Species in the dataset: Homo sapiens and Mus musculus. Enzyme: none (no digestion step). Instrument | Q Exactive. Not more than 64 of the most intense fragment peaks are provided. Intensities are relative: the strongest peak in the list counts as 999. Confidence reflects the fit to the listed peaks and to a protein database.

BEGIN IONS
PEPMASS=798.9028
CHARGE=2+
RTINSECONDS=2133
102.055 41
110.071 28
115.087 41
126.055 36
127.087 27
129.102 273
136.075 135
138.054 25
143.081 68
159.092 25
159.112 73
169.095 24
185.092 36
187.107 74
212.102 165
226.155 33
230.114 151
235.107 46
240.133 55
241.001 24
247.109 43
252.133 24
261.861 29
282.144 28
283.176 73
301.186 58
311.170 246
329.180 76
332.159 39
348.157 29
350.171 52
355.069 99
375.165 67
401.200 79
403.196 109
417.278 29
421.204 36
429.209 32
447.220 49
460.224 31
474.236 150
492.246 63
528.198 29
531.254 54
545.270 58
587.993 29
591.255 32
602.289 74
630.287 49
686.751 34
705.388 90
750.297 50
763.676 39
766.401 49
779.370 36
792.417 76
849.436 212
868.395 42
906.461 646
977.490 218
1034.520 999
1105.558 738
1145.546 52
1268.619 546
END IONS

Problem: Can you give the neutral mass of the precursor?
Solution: 1595.791 Da. Working: subtract the proton mass 1.00728 from the m/z, then multiply by 2.

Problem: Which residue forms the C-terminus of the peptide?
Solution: That is serine (S).

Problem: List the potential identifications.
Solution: AASVYAGAGGSGSRISVS 99%

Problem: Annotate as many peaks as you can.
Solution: y12 (1034.520), y13 (1105.558), y10 (906.461), y14 (1268.619), b4-18 (311.170), y11 (977.490), y9 (849.436), b3-18 (212.102), b3 (230.114), b5-18 (474.236), imm. Y (136.075), y7 (705.388), y8 (792.417), b4 (329.180), b7-18 (602.289), y2-18 (187.107), b2 (143.081), b5 (492.246), a4 (301.186), b6-18 (545.270), internal SVY (350.171), internal YA (235.107), a2 (115.087), internal SVY-18 (332.159), internal ASVY (421.204)

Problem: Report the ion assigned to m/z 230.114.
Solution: It is b3 at m/z 230.114: the first 3 residues (AAS), charge 1+.